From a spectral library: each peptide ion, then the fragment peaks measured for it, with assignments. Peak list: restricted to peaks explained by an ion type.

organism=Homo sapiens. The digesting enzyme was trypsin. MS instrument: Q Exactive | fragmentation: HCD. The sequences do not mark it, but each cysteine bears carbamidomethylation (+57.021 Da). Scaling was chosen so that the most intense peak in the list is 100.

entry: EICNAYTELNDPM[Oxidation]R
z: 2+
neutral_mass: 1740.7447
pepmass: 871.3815
masses: [133.043,175.119,215.139,225.123,275.080,346.117,355.208,385.153,403.164,419.206,499.196,500.179,534.232,570.233,584.277,588.243,648.276,697.361,761.360,826.400,890.401,927.451,991.449,1090.514,1154.512,1161.550,1225.548,1275.596,1339.594,1435.621]
heights: [48.3,11.6,36.5,10.2,45.7,41.6,46.8,29.3,9.9,100.0,14.4,11.1,15.9,57.9,9.8,24.3,26.6,15.1,31.5,18.7,34.6,52.7,78.5,58.5,68.7,24.5,25.3,24.5,17.9,10.9]
label: ["imm. C(cam)","y1","a2","b2-H2O","int(CN)","int(CNA)","y3-CH4SO","b3-H2O","b3","y3","b4-H2O","b4-NH3","y4","b5-H2O","y5-CH4SO","b5","y5","y6-CH4SO","y6","y7-CH4SO","y7","y8-CH4SO","y8","y9-CH4SO","y9","y10-CH4SO","y10","y11-CH4SO","y11","y12-CH4SO"]
Probability: 99%

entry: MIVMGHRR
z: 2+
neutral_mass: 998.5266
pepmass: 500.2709
masses: [104.053,112.087,175.119,217.137,245.132,263.153,320.159,328.673,344.200,369.694,378.208,434.750,468.278,482.227,491.266,491.757,508.273,525.299,639.313,656.339,738.381,755.407,825.420,851.468]
heights: [16.1,8.9,41.8,100.0,55.1,4.7,5.2,8.3,13.3,9.5,23.4,14.2,3.9,5.5,9.0,15.5,20.5,11.6,34.5,19.4,45.7,21.7,11.5,5.8]
label: ["imm. M","imm. R-NH3","y1","a2","b2","y4 2+","y5-NH3 2+","y5 2+","b3","y6-NH3 2+","y6 2+","y7 2+","y3","int(MGHR)","parent-H2O 2+","parent-NH3 2+","y4-NH3","y4","y5-NH3","y5","y6-NH3","y6","b7","y7-NH3"]
Probability: 99%